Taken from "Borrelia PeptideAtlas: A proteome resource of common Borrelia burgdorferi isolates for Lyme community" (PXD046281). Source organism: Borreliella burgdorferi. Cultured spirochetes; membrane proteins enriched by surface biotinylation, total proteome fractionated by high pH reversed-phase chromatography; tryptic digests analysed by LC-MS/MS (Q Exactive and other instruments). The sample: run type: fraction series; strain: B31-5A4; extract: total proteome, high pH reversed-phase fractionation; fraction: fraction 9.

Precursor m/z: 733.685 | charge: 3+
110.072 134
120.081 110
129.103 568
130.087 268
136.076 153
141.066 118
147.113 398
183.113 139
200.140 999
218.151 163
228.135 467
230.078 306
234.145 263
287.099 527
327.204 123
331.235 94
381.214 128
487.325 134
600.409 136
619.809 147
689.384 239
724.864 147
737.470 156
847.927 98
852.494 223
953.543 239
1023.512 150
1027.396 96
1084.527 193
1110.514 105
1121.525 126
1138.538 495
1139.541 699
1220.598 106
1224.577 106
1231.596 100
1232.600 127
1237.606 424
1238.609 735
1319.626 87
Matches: no reliable match
Observed mass: 2198.033 Da